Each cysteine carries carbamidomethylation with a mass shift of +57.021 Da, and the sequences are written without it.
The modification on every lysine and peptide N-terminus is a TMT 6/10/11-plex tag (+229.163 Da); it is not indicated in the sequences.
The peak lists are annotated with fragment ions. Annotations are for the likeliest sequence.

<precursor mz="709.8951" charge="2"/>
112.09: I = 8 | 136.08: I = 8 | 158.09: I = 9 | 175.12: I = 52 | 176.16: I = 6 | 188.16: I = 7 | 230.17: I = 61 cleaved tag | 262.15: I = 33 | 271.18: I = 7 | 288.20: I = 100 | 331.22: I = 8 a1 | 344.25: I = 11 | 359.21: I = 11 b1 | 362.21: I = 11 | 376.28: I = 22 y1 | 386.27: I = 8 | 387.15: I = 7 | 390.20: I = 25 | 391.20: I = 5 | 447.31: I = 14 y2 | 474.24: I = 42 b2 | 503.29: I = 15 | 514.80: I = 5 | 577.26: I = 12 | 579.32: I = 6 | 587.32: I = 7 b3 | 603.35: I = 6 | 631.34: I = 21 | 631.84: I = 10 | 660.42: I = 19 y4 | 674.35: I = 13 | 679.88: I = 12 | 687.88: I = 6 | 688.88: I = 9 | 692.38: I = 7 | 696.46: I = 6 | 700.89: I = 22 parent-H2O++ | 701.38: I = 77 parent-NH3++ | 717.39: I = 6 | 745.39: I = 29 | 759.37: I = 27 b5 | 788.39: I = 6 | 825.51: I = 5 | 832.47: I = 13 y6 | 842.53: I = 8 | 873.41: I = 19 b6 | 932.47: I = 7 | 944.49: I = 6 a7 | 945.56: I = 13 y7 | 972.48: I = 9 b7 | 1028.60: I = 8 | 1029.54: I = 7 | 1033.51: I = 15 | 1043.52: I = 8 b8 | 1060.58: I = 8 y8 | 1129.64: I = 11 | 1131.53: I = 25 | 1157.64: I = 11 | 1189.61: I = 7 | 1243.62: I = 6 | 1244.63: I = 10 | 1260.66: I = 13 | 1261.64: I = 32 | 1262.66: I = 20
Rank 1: EDIGDNVAK
Probability correct: 0.99
Molecular formula: C55[13C]8H105N13[15N]2O21
Calculated monoisotopic mass: 1417.7819 Da
Mass error: -4.4 ppm
Bonds covered: 7 of 8
Observed mass: 1417.776 Da

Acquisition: Species of origin: Homo sapiens. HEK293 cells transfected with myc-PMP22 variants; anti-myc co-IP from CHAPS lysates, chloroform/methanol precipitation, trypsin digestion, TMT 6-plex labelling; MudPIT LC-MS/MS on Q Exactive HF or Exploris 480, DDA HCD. Sample details: strain: HEK293; material: cell lysate; treatment: anti-myc co-immunoprecipitation (PMP22 bait); extract: anti-myc immunoprecipitate; method: TMT 6-plex, MudPIT LC-MS/MS. The digest was prepared with trypsin. Which fragmentation method? HCD.